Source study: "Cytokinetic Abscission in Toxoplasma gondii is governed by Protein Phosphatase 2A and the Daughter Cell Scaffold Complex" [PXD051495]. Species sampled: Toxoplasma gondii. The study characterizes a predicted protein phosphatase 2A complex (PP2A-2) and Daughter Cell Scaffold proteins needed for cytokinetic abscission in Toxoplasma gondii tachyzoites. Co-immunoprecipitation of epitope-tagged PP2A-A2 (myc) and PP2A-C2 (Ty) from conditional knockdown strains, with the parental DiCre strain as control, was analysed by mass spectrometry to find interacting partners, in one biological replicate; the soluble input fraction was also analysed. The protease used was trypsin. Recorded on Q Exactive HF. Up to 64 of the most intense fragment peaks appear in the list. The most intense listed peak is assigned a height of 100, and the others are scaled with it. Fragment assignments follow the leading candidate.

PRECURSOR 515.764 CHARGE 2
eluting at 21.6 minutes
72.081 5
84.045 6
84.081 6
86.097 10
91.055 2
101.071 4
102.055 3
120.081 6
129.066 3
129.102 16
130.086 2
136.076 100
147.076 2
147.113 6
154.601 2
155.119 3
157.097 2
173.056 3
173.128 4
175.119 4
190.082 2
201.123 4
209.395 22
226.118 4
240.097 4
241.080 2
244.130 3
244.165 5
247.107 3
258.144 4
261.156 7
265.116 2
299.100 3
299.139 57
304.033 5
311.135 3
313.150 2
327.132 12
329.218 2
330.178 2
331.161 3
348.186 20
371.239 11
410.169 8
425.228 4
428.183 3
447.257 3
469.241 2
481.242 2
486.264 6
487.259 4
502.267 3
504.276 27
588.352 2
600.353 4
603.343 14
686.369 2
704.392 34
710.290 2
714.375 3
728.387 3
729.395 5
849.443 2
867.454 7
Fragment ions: {"147.113": "y1", "261.156": "y2", "348.186": "y3", "447.257": "y4", "504.276": "y5", "603.343": "y6", "704.392": "y7", "867.454": "y8", "327.132": "b2", "428.183": "b3", "129.102": "y1-H2O", "130.086": "y1-NH3", "244.130": "y2-NH3", "330.178": "y3-H2O", "331.161": "y3-NH3", "486.264": "y5-H2O", "849.443": "y8-H2O", "425.228": "y8-H2O++", "410.169": "b3-H2O", "299.139": "a2", "157.097": "int VG", "173.128": "int TV-CO", "201.123": "int TV", "247.107": "int YT-H2O", "258.144": "int TVG", "265.116": "int YT", "72.081": "imm V", "84.081": "imm K-NH3", "136.076": "imm Y"}
Interpretation: YYTVGVSNK
Estimated probability: 0.99
Also possible: none found
Mods: none
Chemical formula: C47H71N11O15
Intensity explained: 72%
Bonds covered: 8 of 8
Species: Toxoplasma gondii
Precursor neutral mass: 1029.513 Da